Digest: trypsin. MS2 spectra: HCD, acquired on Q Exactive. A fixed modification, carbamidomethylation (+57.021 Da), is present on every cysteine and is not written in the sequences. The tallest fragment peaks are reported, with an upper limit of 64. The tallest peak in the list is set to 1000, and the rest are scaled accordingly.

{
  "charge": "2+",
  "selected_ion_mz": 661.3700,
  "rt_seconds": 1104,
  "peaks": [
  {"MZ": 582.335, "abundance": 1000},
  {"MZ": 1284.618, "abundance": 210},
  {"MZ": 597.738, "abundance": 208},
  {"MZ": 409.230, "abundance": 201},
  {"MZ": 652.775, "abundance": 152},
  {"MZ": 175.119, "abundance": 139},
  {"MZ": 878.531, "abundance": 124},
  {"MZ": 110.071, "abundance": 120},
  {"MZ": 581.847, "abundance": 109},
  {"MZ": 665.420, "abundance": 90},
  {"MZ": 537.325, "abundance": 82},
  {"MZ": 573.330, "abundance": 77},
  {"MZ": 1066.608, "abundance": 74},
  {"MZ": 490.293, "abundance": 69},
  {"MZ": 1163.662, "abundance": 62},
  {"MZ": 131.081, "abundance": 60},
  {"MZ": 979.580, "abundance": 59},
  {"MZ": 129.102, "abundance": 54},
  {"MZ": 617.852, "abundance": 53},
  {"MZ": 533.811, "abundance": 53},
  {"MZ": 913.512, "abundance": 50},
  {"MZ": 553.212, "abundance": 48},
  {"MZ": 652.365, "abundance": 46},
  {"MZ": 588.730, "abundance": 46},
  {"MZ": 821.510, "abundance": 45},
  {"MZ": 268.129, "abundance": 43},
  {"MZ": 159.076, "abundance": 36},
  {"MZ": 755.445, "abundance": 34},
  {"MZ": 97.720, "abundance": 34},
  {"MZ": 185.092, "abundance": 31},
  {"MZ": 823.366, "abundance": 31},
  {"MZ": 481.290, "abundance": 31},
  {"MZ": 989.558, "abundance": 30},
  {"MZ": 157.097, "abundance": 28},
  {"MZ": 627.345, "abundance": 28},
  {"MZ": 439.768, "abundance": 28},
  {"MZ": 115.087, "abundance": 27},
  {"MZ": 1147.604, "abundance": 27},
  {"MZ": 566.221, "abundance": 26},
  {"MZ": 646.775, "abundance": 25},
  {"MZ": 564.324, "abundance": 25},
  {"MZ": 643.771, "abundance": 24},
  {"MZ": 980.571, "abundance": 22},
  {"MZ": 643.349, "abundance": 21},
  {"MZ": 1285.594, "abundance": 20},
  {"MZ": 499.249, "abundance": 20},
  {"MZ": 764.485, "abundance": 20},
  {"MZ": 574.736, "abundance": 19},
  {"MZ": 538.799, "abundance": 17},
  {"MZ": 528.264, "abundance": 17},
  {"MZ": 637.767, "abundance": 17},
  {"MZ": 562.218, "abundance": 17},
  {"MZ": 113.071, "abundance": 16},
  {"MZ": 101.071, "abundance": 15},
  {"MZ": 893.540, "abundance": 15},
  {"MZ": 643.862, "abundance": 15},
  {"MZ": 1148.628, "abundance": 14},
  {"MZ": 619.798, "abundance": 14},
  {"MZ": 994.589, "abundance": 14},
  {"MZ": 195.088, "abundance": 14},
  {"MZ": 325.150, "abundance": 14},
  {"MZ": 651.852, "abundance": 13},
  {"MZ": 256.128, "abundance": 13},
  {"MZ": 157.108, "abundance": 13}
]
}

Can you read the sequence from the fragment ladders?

The 2+ precursor ion, m/z 661.3700, has neutral mass 1320.725 Da.

Beginning at water plus a proton (19.018), read the y ions from the C-terminus:
y1 175.119: +156.101 = R
y3 409.230: +234.111 = a gap that could be A + Y, or F + S, or H + P
y4 537.325: +128.095 = K
y5 665.420: +128.095 = K
y6 764.485: +99.065 = V
y7 821.510: +57.025 = G
y8 878.531: +57.021 = G
y9 979.580: +101.049 = T
y10 1066.608: +87.028 = S
y11 1163.662: +97.054 = P
The last y ion falls 158.07 short of MH+, which corresponds to a gap that could be A + S, or G + T

b series read N-terminus first; origin at a proton (1.007):
b2 159.076: +158.069 = a gap that could be A + S, or G + T
b3 256.128: +97.052 = P
b ion 913.512: +657.384 = a gap of unknown composition
Gap between the last b ion and the whole peptide (MH+, less water): 390.21 = a gap of unknown composition

Result: [158.069 Da]PSTGGVKK[234.111 Da]R, incomplete where a mass is shown.

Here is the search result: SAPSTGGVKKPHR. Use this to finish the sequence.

158.069 = SA (calculated 158.069)
234.111 = PH (calculated 234.112)
The peptide's calculated mass is 1320.726 Da.

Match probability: 0.99
Matched peaks:
* 110.07 = immonium H
* 129.10 = internal GV-CO
* 131.08 = a2
* 157.10 = internal GV
* 157.11 = y1-H2O
* 159.08 = b2
* 175.12 = y1
* 185.09 = internal PS
* 256.13 = b3
* 325.15 = b4-H2O
* 409.23 = y3
* 439.77 = y8^2+
* 481.29 = y9-H2O^2+
* 490.29 = y9^2+
* 499.25 = internal PSTGGV
* 533.81 = y10^2+
* 537.33 = y4
* 573.33 = y11-H2O^2+
* 582.34 = y11^2+
* 617.85 = y12^2+
* 652.37 = precursor-H2O^2+
* 665.42 = y5
* 764.49 = y6
* 821.51 = y7
* 878.53 = y8
* 913.51 = b10
* 979.58 = y9
* 1066.61 = y10
* 1163.66 = y11